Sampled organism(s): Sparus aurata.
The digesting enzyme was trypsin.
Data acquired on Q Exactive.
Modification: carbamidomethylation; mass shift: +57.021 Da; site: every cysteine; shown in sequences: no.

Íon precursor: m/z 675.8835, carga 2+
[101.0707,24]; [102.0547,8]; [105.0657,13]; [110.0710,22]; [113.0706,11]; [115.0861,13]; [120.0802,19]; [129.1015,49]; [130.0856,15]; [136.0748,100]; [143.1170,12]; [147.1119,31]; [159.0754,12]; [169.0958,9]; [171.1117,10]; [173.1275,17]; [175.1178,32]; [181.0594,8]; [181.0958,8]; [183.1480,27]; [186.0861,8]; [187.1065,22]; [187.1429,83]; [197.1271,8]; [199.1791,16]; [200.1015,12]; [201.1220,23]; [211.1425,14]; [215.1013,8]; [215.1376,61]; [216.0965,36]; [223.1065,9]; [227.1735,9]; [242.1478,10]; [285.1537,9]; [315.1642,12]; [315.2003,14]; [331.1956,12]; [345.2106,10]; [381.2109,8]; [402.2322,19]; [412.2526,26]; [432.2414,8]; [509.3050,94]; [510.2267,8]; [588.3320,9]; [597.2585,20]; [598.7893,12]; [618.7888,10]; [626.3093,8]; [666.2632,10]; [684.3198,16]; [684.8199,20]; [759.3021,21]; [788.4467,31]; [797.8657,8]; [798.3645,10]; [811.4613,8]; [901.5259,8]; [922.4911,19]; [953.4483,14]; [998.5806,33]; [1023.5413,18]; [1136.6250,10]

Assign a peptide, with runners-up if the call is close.
  TLLTGENIPPPAK: 99%

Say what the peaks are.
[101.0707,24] n/a; [102.0547,8] imm E; [105.0657,13] n/a; [110.0710,22] n/a; [113.0706,11] n/a; [115.0861,13] n/a; [120.0802,19] n/a; [129.1015,49] y1-H2O; [130.0856,15] y1-NH3; [136.0748,100] n/a; [143.1170,12] n/a; [147.1119,31] y1; [159.0754,12] n/a; [169.0958,9] n/a; [171.1117,10] n/a; [173.1275,17] n/a; [175.1178,32] n/a; [181.0594,8] n/a; [181.0958,8] n/a; [183.1480,27] n/a; [186.0861,8] n/a; [187.1065,22] n/a; [187.1429,83] a2; [197.1271,8] b2-H2O; [199.1791,16] n/a; [200.1015,12] n/a; [201.1220,23] y2-NH3; [211.1425,14] n/a; [215.1013,8] n/a; [215.1376,61] b2; [216.0965,36] n/a; [223.1065,9] n/a; [227.1735,9] n/a; [242.1478,10] n/a; [285.1537,9] n/a; [315.1642,12] n/a; [315.2003,14] y3; [331.1956,12] n/a; [345.2106,10] n/a; [381.2109,8] n/a; [402.2322,19] n/a; [412.2526,26] y4; [432.2414,8] n/a; [509.3050,94] y5; [510.2267,8] n/a; [588.3320,9] n/a; [597.2585,20] n/a; [598.7893,12] n/a; [618.7888,10] n/a; [626.3093,8] n/a; [666.2632,10] n/a; [684.3198,16] n/a; [684.8199,20] n/a; [759.3021,21] n/a; [788.4467,31] n/a; [797.8657,8] n/a; [798.3645,10] n/a; [811.4613,8] n/a; [901.5259,8] n/a; [922.4911,19] y9; [953.4483,14] n/a; [998.5806,33] n/a; [1023.5413,18] y10; [1136.6250,10] y11

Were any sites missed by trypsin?
Missed cleavages: none.

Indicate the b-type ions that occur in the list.
b2.